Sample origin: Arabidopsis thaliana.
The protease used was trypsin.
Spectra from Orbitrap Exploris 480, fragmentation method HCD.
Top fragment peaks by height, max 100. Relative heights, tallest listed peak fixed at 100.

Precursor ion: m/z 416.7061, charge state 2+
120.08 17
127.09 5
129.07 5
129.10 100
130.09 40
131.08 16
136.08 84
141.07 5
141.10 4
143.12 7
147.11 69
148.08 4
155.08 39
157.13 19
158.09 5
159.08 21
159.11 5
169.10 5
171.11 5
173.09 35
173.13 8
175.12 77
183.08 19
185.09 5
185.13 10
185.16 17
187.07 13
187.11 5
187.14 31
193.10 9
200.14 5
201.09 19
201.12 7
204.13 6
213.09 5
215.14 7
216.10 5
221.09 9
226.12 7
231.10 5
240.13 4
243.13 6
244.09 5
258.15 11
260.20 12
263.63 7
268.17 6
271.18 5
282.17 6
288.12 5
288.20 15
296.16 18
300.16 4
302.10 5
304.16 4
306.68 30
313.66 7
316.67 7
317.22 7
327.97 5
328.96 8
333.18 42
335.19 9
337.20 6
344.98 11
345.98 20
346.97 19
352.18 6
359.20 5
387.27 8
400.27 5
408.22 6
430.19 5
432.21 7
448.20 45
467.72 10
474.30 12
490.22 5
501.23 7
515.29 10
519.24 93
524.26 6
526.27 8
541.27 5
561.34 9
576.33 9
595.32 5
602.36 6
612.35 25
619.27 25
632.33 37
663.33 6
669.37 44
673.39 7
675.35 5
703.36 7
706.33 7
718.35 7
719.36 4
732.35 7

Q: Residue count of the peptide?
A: It has 8 residues.

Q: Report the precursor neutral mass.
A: It is 831.398 Da, since (m/z − 1.00728) × 2 gives that value.

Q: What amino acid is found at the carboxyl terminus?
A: Lysine, i.e. K.

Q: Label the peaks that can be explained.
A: 129.10 -> y1-H2O, 130.09 -> y1-NH3, 147.11 -> y1, 173.09 -> a2, 183.08 -> b2-H2O, 201.09 -> b2, 244.09 -> int. ADG, 258.15 -> y2-H2O, 296.16 -> b3-H2O, 300.16 -> int. LAD, 302.10 -> int. DGE, 316.67 -> y6++, 333.18 -> y3, 352.18 -> y7++, 430.19 -> y4-H2O, 448.20 -> y4, 501.23 -> y5-H2O, 519.24 -> y5, 632.33 -> y6, 703.36 -> y7

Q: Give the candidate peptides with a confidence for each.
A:
- EALADGEK - 0.99